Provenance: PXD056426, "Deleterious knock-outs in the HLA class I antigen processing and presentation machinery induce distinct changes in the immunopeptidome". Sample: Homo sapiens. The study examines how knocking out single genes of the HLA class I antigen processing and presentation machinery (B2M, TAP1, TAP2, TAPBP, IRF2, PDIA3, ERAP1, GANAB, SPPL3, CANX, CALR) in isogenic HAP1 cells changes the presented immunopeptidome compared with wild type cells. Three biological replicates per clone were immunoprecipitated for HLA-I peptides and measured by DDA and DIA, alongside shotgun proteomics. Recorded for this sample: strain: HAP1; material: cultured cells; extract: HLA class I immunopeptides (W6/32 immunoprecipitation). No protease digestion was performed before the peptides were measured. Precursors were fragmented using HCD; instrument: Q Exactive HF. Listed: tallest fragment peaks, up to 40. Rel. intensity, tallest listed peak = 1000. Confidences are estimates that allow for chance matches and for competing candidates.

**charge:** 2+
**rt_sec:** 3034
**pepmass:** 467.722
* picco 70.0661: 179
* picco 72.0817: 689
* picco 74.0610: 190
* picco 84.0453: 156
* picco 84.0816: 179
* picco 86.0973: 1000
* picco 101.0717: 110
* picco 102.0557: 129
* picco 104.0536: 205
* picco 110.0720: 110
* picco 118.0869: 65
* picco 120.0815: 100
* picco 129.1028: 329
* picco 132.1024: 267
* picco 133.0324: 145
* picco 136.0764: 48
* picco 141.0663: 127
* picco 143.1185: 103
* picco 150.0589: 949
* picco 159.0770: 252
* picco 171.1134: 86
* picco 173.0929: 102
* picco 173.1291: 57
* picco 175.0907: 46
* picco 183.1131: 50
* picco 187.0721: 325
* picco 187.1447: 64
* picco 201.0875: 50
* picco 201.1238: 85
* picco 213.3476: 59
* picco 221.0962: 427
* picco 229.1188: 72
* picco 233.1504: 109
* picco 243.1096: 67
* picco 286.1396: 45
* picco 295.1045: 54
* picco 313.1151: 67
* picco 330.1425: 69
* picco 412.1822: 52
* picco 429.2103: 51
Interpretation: GEVSNGAVAM
Confidence: fairly high
Calculated monoisotopic mass: 933.4226 Da; Matched intensity: 46%; Bonds covered: 4 of 9; Protein match: Transformation/transcription domain-associated protein (TRRAP, Q9Y4A5); Protein positions: 1196-1205; Species: Homo sapiens; Order not shown by the fragments: G1-E2, S4-V8
Identified fragments: 72.08 [V immonium]; 84.05 [E-H2O immonium]; 102.06 [E immonium]; 104.05 [M immonium]; 150.06 [y1]; 159.08 [a2]; 187.07 [b2]; 221.10 [y2]; 243.11 [int. NGA]; 286.14 [b3]; 330.14 [int. SNGA]